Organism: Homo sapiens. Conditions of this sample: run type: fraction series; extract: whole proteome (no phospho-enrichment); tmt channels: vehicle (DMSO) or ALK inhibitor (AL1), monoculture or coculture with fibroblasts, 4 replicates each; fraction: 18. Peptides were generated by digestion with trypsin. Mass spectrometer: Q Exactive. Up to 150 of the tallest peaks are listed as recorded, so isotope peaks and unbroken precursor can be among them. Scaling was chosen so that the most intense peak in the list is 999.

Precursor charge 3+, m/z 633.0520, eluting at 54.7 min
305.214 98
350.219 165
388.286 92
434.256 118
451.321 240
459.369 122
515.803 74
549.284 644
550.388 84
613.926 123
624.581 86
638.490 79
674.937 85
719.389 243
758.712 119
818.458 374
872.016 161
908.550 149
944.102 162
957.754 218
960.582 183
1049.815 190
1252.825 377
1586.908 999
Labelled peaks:
y1: 451.321
y2: 550.388
y9++: 674.937
b1: 434.256
b2: 549.284
b4: 719.389
b5: 818.458
intact tag: 305.214
Possible identities:
1. [TMTpro]-EDGIVPLRYVK[TMTpro] 0.99
Precursor mass error: +0.6 ppm | Cleavages seen: 6 of 10 | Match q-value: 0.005 | Protein: Thioredoxin-like protein 1 (TXNL1, O43396) | Protein's organism: Homo sapiens | Observed mass: 1896.134 Da | Residues the ladder does not order: G3-I4, P6-Y9